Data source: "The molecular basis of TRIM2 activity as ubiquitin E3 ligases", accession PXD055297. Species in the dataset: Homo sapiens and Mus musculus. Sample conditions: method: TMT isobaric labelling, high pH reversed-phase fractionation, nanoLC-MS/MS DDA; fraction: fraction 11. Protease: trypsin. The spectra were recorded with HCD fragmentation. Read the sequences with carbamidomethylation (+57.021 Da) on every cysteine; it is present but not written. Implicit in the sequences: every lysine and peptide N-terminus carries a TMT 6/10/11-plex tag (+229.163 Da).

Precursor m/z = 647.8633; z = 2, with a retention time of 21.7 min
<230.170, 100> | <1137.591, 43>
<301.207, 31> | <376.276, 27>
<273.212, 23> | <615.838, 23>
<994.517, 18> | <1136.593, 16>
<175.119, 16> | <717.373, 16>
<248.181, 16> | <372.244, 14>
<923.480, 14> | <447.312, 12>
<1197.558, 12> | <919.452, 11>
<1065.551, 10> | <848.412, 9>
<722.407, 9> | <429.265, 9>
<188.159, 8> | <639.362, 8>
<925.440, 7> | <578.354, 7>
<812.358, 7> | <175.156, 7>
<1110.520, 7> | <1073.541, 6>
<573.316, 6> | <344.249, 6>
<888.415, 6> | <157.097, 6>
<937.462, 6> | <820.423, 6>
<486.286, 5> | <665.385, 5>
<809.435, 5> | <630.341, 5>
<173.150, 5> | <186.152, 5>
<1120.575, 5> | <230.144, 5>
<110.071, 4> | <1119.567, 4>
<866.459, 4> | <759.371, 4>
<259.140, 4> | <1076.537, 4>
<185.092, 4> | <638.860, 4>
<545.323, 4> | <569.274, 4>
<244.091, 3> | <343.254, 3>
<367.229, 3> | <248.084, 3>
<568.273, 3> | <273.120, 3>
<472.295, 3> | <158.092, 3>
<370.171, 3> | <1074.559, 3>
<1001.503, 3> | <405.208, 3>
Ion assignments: 376.276 -> y1+ | 447.312 -> y2+ | 578.354 -> y3+ | 665.385 -> y4+ | 722.407 -> y5+ | 809.435 -> y6+ | 866.459 -> y7+ | 923.480 -> y8+ | 994.517 -> y9+ | 301.207 -> b1+ | 372.244 -> b2+ | 429.265 -> b3+ | 486.286 -> b4+ | 573.316 -> b5+ | 630.341 -> b6+ | 717.373 -> b7+ | 848.412 -> b8+ | 919.452 -> b9+ | 273.212 -> a1+ | 344.249 -> a2+ | 545.323 -> a5+ | 638.860 -> precursor-H2O++ | 273.120 -> internal-AGGS | 230.170 -> whole tag
Proposed peptides:
1) AAGGSGSMAK (prob. 99%)
PTMs: only the fixed ones | Formula: C48[13C]8H97N13[15N]2O17S | Monoisotopic mass: 1293.7117 Da | Mass error: +0.3 ppm | Share of listed intensity explained: 55% | Cleavages seen: 9 of 9 | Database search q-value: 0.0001 | Protein: Neuron navigator 1 (Nav1, Q8CH77) | Residues: 52-61 | Observed mass: 1293.712 Da | Order taken from the database: none